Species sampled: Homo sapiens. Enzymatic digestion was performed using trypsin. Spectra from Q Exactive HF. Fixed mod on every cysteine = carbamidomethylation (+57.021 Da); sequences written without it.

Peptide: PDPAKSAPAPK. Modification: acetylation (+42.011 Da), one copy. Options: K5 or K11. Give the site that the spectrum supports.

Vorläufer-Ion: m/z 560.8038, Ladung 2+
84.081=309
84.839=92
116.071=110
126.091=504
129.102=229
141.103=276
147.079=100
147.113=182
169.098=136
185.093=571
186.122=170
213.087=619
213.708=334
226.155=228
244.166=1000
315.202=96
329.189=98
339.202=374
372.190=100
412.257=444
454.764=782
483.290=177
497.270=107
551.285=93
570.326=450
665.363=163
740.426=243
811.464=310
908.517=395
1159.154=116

Supporting ion data: y2 at 244.166, y4 at 412.257 and y6 at 570.326. Fit: K5, not K11. With the modification at K5, the peptide reads PDPAK[Acetyl]SAPAPK.

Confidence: very high
Interpreted peaks:
K-NH3 immonium 84.081
K(ac)-NH3 immonium 126.091
y1-H2O 129.102
PA-CO internal 141.103
y1 147.113
PA internal 169.098
a2 185.093
b2 213.087
y2-H2O 226.155
y2 244.166
y3 315.202
PAK[Acetyl] internal 339.202
y4 412.257
y9++ 454.764
y5 483.290
PAK[Acetyl]SA internal 497.270
b5 551.285
y6 570.326
y7 740.426
y8 811.464
y9 908.517